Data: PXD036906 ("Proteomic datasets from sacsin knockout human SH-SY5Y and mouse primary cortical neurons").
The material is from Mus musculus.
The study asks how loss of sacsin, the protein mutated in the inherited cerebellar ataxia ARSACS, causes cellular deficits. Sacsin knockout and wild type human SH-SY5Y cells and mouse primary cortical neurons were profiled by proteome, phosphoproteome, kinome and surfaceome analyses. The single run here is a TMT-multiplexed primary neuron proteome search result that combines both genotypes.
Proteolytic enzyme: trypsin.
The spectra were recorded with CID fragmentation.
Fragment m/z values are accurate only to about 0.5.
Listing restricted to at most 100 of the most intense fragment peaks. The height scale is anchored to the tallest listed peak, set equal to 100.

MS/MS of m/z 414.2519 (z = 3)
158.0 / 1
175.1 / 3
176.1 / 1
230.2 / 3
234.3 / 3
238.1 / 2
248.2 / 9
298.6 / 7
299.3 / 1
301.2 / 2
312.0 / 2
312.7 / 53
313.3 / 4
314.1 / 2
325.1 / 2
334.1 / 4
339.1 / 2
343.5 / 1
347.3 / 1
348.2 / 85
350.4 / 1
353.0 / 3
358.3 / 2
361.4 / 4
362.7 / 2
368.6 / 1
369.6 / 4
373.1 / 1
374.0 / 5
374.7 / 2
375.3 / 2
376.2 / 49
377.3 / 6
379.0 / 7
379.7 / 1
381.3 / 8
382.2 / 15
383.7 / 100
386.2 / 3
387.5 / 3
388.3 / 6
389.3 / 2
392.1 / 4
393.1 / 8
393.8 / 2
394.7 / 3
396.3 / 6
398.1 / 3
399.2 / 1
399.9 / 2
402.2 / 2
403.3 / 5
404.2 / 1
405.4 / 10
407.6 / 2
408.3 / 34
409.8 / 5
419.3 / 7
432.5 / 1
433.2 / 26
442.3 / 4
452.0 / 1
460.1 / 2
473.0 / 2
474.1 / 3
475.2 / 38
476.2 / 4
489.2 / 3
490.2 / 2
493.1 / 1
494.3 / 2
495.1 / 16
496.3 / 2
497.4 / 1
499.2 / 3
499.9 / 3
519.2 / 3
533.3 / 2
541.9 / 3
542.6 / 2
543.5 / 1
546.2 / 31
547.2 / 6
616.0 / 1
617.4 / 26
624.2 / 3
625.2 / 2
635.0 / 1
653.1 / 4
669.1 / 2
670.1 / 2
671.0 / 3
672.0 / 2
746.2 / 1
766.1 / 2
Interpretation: [+229.1629]-QHEAAVK[+229.1629] (confident)
Modifications: a TMT 6/10/11-plex tag on the N-terminus and a TMT 6/10/11-plex tag on K7
Formula: C49[13C]8H95N13[15N]2O15
Error: -0.2 ppm
Matched intensity: 68%
Backbone bonds with an ion: 5 of 6
Fragment annotation: b2^2+ at 248.2, b3^2+ at 312.7, b4^2+ at 348.2, y1 at 376.2, y1 13C at 377.3, b5^2+ at 383.7, parent-18^3+ at 408.3, b6^2+ at 433.2, y2 at 475.2, y2 13C at 476.2, b2 at 495.1, b2 13C at 496.3, y3 at 546.2, y3 13C at 547.2, y4 at 617.4, b3 at 624.2